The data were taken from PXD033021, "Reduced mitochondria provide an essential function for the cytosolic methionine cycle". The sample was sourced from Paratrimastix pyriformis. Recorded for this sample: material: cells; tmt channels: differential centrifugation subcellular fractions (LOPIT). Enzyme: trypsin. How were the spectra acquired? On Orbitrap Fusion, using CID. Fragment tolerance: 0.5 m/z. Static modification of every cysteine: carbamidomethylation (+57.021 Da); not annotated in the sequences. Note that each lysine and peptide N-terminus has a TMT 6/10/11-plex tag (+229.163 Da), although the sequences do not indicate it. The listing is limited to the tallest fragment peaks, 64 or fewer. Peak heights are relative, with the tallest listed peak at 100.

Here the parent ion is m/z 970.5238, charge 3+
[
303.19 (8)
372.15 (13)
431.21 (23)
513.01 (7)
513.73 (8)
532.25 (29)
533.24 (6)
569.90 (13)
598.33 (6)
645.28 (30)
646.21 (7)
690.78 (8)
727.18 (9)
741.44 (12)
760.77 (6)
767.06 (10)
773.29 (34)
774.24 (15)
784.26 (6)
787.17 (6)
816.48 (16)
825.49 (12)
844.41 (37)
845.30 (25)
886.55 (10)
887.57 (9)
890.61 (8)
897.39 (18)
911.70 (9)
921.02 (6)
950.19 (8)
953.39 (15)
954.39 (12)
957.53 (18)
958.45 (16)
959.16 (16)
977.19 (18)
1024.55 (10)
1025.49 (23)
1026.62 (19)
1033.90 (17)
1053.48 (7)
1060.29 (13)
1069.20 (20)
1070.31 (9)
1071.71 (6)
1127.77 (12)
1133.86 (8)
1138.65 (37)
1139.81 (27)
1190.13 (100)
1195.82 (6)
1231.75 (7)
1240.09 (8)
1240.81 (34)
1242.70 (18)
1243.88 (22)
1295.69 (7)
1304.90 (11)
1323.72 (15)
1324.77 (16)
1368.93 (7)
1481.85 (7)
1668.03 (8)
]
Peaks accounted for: 303.19 (y2) | 372.15 (b2) | 431.21 (y3) | 532.25 (y4) | 533.24 (y4 isotope) | 569.90 (b10^2+) | 598.33 (b4) | 645.28 (y5) | 646.21 (y5 isotope) | 690.78 (b13^2+) | 741.44 (b14^2+) | 773.29 (y6) | 774.24 (y6 isotope) | 784.26 (b6) | 825.49 (b16-H2O^2+) | 844.41 (y7) | 845.30 (y7 isotope) | 886.55 (y17^2+) | 897.39 (b7) | 911.70 (b18-H2O^2+) | 957.53 (y8) | 977.19 (b19^2+) | 1024.55 (b20-H2O^2+) | 1025.49 (b9) | 1033.90 (b20^2+) | 1053.48 (y9-NH3) | 1060.29 (b21-H2O^2+) | 1069.20 (b21^2+) | 1127.77 (y10) | 1138.65 (b10) | 1139.81 (b10 isotope) | 1190.13 (b23^2+) | 1195.82 (b11) | 1240.09 (b24^2+) | 1242.70 (y11) | 1323.72 (b12) | 1324.77 (y12-NH3) | 1481.85 (b14)
Ranking:
1. AAPEEGLGALGQGTSVDGLLAQLTQQR	0.99
Modified residues: only the fixed ones
Formula: C121[13C]4H210N35[15N]O43
Calculated mass: 2908.5457 Da
Bonds covered: 19 of 26
From protein: Bardet-Biedl syndrome 2 protein (PAPYR_3227, A0ABQ8UN31)
Protein positions: 380-406
Taxon: Paratrimastix pyriformis
Observed mass: 2908.550 Da
Residues the ladder does not order: A1-A2, P3-E4, E5-G6, G8-A9, S15-V16, G18-L19, Q26-R27